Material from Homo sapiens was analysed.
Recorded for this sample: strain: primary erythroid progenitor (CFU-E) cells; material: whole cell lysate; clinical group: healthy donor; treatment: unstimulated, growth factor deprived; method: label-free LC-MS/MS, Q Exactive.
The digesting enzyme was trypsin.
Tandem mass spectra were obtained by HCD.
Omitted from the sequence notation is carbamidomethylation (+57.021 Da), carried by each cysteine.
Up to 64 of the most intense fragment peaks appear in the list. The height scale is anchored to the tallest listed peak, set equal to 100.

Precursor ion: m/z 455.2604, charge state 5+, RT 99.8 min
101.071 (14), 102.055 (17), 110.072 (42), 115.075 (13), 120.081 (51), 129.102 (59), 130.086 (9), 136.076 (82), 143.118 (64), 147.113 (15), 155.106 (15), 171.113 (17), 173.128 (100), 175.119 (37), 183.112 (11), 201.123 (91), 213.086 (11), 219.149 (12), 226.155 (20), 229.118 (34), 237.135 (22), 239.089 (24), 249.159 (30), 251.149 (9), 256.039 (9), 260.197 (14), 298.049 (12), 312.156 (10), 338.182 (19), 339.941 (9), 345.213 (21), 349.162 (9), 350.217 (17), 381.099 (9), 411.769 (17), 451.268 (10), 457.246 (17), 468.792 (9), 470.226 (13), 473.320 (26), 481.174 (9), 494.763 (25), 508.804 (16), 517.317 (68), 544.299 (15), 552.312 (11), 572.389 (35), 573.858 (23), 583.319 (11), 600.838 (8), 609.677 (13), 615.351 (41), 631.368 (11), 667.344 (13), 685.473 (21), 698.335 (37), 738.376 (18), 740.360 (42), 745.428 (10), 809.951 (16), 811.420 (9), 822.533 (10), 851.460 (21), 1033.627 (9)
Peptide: VETVPKEDLDLPNHLVGLKR
Est. probability: 99%
Mods: none; Elemental formula: C101H170N28O31; Precursor mass error: +3.0 ppm; From protein: DNA polymerase epsilon catalytic subunit A (POLE, Q07864); Residues: 131-150; Neutral mass: 2271.266 Da; Residues whose order the peaks leave open: V1-E2, T3-V4, P5-K6, D8-L9, G17-K19
Identified fragments:
102.055  E immonium
110.072  H immonium
175.119  y(1)
201.123  a(2)
229.118  b(2)
312.156  b(3)-H2O
345.213  y(9)^3+
349.162  internal PNH
350.217  internal HLV
411.769  y(7)^2+
468.792  y(8)^2+
470.226  internal PKED
473.320  y(4)
508.804  y(9)-NH3^2+
517.317  y(9)^2+
572.389  y(5)
573.858  y(10)^2+
615.351  y(16)^3+
631.368  y(11)^2+
685.473  y(6)
698.335  internal PKEDLD
745.428  y(13)^2+
809.951  y(14)^2+
822.533  y(7)
1033.627  y(9)